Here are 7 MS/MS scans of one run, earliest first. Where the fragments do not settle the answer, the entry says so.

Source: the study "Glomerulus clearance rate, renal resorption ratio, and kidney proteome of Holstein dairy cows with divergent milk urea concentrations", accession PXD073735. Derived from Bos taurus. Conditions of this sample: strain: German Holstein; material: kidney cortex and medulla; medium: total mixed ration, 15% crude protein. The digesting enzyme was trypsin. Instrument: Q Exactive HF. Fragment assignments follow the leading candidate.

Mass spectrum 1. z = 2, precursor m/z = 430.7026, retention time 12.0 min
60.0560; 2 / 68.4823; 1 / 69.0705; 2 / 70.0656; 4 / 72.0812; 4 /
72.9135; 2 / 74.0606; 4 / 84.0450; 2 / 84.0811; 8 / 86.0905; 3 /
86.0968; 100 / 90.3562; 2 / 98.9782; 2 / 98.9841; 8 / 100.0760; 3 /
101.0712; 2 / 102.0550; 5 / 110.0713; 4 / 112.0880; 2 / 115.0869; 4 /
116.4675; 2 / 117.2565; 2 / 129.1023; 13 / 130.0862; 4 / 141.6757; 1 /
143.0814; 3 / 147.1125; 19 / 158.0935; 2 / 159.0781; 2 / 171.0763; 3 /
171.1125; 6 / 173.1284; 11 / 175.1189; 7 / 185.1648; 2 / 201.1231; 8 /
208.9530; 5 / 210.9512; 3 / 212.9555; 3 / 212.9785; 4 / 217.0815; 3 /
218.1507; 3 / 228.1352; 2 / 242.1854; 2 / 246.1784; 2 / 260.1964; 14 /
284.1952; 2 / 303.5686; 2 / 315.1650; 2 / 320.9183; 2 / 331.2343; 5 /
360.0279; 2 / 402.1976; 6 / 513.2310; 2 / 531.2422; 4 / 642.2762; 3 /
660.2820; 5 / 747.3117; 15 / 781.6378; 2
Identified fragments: 147.11 y1 +K | 218.15 y2 +A | 315.17 y3 +D[-18.0106] | 402.20 y4 +S | 531.24 y5 +E | 660.28 y6 +E | 747.31 y7 +S | 201.12 b2 +IS | 129.10 y1-H2O | 130.09 y1-NH3 | 513.23 y5-H2O | 642.28 y6-H2O | 173.13 a2 | 217.08 internal SE | 84.05 immonium E-H2O | 84.08 immonium K-NH3 | 86.10 immonium L/I | 102.06 immonium E
Call: ISEESD[-18.0106]AK (85%) / ISEES[-18.0106]DAK (5%)
These differ only in where the modification sits.
Order not fixed by the main ion series: none

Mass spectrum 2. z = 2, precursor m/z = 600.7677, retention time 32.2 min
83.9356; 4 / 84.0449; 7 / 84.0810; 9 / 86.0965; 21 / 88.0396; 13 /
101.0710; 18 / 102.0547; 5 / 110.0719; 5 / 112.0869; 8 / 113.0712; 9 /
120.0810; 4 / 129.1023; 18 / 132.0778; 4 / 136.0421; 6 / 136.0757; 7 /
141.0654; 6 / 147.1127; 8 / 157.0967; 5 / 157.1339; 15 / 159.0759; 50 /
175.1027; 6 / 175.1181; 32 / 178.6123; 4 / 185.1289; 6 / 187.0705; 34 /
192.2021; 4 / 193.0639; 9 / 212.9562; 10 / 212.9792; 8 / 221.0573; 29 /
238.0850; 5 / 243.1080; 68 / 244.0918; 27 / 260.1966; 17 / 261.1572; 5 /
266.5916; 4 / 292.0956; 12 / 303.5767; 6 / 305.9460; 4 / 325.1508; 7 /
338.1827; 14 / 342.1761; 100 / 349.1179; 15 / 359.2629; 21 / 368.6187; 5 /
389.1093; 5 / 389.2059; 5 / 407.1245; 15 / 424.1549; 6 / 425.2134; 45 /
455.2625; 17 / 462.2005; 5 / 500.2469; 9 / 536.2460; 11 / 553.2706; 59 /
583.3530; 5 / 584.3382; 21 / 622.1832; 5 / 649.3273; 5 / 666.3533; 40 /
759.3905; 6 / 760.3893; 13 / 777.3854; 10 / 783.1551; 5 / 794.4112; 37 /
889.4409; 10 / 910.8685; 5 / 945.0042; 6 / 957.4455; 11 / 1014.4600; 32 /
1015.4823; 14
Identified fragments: 175.12 y1 +R | 338.18 y2 +Y | 425.21 y3 +S | 553.27 y4 +Q | 666.35 y5 +L | 794.41 y6 +Q | 957.45 y7 +M[+31.9898] | 1014.46 y8 +G | 187.07 b2 +DA | 244.09 b3 +G | 407.12 b4 +M[+31.9898] | 536.25 y4-NH3 | 649.33 y5-NH3 | 777.39 y6-NH3 | 389.11 b4-H2O | 88.04 a1 | 159.08 a2 | 193.06 internal GM[+31.9898]-CO | 221.06 internal GM[+31.9898] | 292.10 internal M[+31.9898]Q | 349.12 internal GM[+31.9898]Q | 462.20 internal GM[+31.9898]QL | 84.04 immonium Q-NH3 | 86.10 immonium L/I | 101.07 immonium Q | 112.09 immonium R-NH3 | 136.08 immonium Y
Call: DAGM[+31.9898]QLQSYR (90%)
Order not fixed by the main ion series: D1-A2

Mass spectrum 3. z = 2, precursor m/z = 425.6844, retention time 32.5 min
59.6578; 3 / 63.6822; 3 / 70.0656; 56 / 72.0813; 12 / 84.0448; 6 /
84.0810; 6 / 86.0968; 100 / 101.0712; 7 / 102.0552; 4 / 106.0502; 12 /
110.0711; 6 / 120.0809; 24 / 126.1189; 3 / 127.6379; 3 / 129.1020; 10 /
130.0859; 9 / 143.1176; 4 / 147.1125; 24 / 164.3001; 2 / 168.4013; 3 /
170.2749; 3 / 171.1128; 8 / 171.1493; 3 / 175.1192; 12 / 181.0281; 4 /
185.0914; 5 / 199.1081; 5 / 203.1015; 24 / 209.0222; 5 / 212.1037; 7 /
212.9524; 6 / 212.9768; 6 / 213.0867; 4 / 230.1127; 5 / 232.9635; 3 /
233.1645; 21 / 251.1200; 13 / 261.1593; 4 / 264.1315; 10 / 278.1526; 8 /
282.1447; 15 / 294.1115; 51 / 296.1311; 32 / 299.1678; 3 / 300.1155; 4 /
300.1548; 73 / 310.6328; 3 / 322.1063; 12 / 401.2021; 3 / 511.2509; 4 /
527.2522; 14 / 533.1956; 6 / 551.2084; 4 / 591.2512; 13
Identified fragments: 106.05 y1 +S | 203.10 y2 +P | 300.15 y3 +P | 401.20 y4 +T | 209.02 b2 +C[+47.9847]G | 322.11 b3 +I | 551.21 b5 +QT | 185.09 y2-H2O | 282.14 y3-H2O | 511.25 y5-H2O | 533.20 b5-H2O | 181.03 a2 | 294.11 a3 | 143.12 internal GI-CO | 171.11 internal GI | 199.11 internal TP | 212.10 internal QT-H2O | 230.11 internal QT | 70.07 immonium P | 84.04 immonium Q-NH3 | 86.10 immonium L/I | 101.07 immonium Q
Call: C[+47.9847]GIQTPPS (85%) / something else (15%)
Order not fixed by the main ion series: C1-G2

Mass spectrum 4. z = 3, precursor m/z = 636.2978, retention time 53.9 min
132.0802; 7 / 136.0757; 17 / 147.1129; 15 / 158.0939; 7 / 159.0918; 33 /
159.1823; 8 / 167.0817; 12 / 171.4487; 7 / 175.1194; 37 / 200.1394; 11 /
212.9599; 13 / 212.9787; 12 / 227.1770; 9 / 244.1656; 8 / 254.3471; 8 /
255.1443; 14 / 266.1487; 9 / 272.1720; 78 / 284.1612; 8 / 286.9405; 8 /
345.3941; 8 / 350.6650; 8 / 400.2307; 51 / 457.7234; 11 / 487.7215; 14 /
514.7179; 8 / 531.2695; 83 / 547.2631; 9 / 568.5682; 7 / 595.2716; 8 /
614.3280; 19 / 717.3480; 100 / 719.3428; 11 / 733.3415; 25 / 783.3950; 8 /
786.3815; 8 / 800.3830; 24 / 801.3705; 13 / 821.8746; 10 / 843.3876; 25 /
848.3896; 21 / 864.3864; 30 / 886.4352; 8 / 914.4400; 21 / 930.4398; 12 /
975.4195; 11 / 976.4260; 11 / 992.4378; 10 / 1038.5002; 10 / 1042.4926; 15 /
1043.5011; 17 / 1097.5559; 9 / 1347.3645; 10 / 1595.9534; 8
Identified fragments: 175.12 y1 +R | 272.17 y2 +P | 400.23 y3 +Q | 531.27 y4 +M | 717.35 y5 +W | 864.39 y6 +M[+15.9949] | 992.44 y7 +Q | 200.14 b2 +KA | 614.33 b6 | 786.38 b8 +N[+0.9840]G | 914.44 b10 +GA | 457.72 b10++ | 1042.49 b11 +Q | 595.27 b12++ +M[+15.9949] | 158.09 y1-NH3 | 255.14 y2-NH3 | 350.67 y5-NH3++ | 800.38 y6-CH4SO | 975.42 y7-NH3 | 266.15 internal PSV-H2O | 284.16 internal PSV | 159.09 immonium W | 976.43 y7-NH3 iso1 | 1043.50 b11 iso1
Call: KAPSVMN[+0.9840]GGAQM[+15.9949]WMQPR isolated at M+1 (90%)
Order not fixed by the main ion series: K1-A2, P3-M6, N7-G8, G9-A10

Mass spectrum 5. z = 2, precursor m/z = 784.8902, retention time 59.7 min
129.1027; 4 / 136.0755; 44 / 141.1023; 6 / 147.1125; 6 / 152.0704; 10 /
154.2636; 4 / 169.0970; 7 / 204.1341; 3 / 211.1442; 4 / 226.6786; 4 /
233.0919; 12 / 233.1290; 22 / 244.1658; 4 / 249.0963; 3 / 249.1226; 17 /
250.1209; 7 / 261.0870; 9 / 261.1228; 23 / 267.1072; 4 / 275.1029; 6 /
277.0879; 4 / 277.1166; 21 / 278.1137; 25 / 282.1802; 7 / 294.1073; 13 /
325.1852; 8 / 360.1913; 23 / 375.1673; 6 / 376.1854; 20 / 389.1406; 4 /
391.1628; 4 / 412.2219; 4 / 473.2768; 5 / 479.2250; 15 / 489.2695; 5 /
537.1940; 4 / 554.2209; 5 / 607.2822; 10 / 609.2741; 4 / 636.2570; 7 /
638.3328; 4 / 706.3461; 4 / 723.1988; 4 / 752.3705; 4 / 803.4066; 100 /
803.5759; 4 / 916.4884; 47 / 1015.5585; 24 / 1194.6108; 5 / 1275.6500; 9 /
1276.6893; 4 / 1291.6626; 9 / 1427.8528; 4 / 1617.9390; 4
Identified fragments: 147.11 y1 +K | 204.13 y2 +G | 479.23 y4 +C[+71.0371]T | 607.28 y5 +Q | 706.35 y6 +V | 803.41 y7 +P | 916.49 y8 +L | 1015.56 y9 +V | 1291.66 y11 +P[+15.9949]Y | 278.11 b2 +YN | 391.16 b3 +P[+15.9949] | 554.22 b4 +Y | 129.10 y1-H2O | 261.09 b2-NH3 | 537.19 b4-NH3 | 636.26 b5-NH3 | 250.12 a2 | 211.14 internal LP | 249.12 internal P[+15.9949]Y-CO | 277.12 internal P[+15.9949]Y | 325.19 internal PVQ | 376.19 internal P[+15.9949]YV | 473.28 internal YVLP | 489.27 internal P[+15.9949]YVL | 136.08 immonium Y
Call: YNP[+15.9949]YVLPVQC[+71.0371]TGK (45%) / something else (55%)

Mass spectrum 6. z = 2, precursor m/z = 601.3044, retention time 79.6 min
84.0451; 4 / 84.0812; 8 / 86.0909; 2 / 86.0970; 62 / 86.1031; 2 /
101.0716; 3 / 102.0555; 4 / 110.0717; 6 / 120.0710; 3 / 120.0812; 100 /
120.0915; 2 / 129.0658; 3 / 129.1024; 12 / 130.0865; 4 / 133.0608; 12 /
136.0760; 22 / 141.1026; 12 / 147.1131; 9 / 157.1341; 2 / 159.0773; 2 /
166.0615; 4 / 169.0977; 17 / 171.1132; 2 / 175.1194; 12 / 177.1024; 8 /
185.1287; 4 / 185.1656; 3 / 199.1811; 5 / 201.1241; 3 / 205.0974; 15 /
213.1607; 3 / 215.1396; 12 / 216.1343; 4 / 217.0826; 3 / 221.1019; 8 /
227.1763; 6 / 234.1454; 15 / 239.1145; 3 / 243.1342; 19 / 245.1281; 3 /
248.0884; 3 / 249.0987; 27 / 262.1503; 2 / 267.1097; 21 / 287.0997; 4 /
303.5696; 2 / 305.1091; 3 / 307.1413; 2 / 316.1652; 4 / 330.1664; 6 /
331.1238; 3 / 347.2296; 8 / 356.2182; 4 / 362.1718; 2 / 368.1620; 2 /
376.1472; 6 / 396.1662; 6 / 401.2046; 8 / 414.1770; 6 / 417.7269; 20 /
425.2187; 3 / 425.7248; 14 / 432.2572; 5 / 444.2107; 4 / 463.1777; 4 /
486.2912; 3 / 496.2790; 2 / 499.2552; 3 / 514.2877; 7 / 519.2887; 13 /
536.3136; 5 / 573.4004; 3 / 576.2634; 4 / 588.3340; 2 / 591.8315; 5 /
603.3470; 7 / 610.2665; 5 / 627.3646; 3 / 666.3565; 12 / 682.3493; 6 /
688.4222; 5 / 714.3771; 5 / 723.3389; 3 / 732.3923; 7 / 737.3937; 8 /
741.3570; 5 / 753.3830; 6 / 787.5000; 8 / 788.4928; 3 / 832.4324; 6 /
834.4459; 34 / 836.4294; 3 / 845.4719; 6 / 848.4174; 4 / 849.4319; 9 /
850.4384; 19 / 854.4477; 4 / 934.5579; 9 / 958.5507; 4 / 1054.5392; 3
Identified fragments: 175.12 y1 +R | 262.15 y2 +S | 432.26 y4 +GI | 519.29 y5 +S | 666.36 y6 +F | 737.39 y7 +A | 850.44 y8 +P[+15.9949] | 425.72 y8++ | 499.26 y9++ +F | 1054.54 y10 +G | 205.10 b2 +FG | 832.43 y8-H2O | 177.10 a2 | 86.10 immonium L/I | 120.08 immonium F
Call: FGFP[+15.9949]AFSGISR (70%) / something else (30%)

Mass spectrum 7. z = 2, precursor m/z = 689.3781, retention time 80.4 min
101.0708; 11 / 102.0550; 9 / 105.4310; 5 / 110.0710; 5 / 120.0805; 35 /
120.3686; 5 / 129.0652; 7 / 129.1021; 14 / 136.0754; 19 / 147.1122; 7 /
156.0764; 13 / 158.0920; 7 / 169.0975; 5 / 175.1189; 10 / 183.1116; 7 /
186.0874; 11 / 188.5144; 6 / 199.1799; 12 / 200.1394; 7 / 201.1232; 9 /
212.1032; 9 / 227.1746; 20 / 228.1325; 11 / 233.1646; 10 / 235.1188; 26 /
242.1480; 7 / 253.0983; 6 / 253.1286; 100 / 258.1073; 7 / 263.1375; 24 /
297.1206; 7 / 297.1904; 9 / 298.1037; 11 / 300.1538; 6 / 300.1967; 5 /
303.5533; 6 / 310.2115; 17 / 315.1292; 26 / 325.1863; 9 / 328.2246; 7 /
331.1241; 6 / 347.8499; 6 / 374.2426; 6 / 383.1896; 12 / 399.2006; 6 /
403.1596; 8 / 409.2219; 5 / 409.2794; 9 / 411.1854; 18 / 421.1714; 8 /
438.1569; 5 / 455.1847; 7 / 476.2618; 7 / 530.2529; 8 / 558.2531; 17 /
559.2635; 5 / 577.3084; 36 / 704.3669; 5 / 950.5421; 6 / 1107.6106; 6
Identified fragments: 156.08 y1 +H | 253.13 y2 +P | 409.22 y4 +GV | 577.31 y6 +PA | 950.54 y9 +FLL | 186.09 b2 +QG | 315.13 b3 +E | 235.12 y2-H2O | 297.12 b3-H2O | 298.10 b3-NH3 | 411.19 b4-NH3 | 558.25 b5-NH3 | 1107.61 b11-H2O | 101.07 a1 | 158.09 a2 | 129.07 internal AG | 169.10 internal PA | 199.18 internal LL-CO | 227.17 internal LL | 228.13 internal AGV | 300.15 internal GEI | 325.19 internal PAGV | 374.24 internal IFL | 102.06 immonium E | 110.07 immonium H | 120.08 immonium F
Call: QGEIFLLPAGVPH (99%)
Cleavage: one end was not made by the enzyme | Order not fixed by the main ion series: Q1-G2, F5-L7, P8-A9, G10-V11